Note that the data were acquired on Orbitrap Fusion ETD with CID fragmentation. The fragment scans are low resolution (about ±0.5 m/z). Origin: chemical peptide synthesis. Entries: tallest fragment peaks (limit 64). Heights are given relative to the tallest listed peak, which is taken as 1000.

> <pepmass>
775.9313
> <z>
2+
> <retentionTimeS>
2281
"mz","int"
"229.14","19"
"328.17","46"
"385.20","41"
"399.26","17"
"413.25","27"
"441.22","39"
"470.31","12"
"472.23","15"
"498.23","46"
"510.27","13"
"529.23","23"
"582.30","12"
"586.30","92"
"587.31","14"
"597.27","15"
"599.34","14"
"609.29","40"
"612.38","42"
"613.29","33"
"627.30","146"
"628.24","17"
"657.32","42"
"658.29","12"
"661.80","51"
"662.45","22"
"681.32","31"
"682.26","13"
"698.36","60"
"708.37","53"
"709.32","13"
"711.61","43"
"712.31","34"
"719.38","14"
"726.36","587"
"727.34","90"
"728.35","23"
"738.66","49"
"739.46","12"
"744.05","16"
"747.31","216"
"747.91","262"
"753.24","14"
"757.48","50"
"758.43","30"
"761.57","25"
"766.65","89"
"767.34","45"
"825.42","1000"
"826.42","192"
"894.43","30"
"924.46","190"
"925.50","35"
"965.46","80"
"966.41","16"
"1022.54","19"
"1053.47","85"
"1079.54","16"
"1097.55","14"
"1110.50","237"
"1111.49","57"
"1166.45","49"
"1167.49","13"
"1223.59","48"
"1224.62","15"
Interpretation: VEVLGEVPAAGGSPLR (almost certain)
Calculated monoisotopic mass: 1549.8464 Da
Peak labels: b3 (328.17), y3 (385.20), b4 (441.22), y4 (472.23), b5 (498.23), y5 (529.23), y6 (586.30), y6 iso1 (587.31), b6-18 (609.29), y13^2+ (612.38), b6 (627.30), b6 iso1 (628.24), y7 (657.32), y7 iso1 (658.29), y14^2+ (661.80), a7 (698.36), b7-18 (708.37), b7-18 iso1 (709.32), b7 (726.36), b7 iso1 (727.34), precursor-18^2+ (766.65), y9 (825.42), y9 iso1 (826.42), b9 (894.43), y10 (924.46), y10 iso1 (925.50), b10 (965.46), b10 iso1 (966.41), y11 (1053.47), b12 (1079.54), y12 (1110.50), y12 iso1 (1111.49), b13 (1166.45), b13 iso1 (1167.49), y13 (1223.59), y13 iso1 (1224.62)